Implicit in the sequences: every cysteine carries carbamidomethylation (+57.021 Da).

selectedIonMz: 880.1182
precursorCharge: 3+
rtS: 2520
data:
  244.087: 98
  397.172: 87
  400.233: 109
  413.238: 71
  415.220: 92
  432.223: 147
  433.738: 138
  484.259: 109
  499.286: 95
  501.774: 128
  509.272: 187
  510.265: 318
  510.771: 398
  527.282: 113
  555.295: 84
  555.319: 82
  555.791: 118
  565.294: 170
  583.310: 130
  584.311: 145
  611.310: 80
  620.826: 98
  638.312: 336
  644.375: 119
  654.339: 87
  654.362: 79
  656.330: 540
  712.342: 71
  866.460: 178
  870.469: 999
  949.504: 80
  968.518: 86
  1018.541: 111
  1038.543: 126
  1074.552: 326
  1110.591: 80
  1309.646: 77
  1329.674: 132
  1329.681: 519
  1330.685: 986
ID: QDVALEPITAAEAPSAGFPEASLTPR
Certainty: very likely
Modified residues: none | Elemental formula: C116H184N30O40 | Monoisotopic mass: 2637.3286 Da | Error: +1.6 ppm | Species: Caulobacter vibrioides | Residues whose order the peaks leave open: Q1-L5, P7-I8, T9-A10, A11-A13, P14-A16, P19-E20, A21-R26
Labelled peaks:
m/z 644.375: y_6+
m/z 870.469: y_8+
m/z 509.272: y_9++
m/z 1074.552: y_10+
m/z 1329.681: y_13+
m/z 527.282: b_5+
m/z 656.330: b_6+
m/z 866.460: b_8+
m/z 1038.543: b_10+
m/z 1309.646: b_13+
m/z 555.319: y_5-H2O+
m/z 397.172: b_4-NH3+
m/z 638.312: b_6-H2O+
m/z 949.504: b_9-H2O+
m/z 499.286: a_5+
m/z 413.238: VALE internal
m/z 583.310: PITAAE internal

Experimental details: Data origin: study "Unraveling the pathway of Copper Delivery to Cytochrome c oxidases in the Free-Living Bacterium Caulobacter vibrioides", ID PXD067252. Species: Caulobacter vibrioides NA1000. Enzymatic digestion was performed using trypsin. MS used: timsTOF Pro.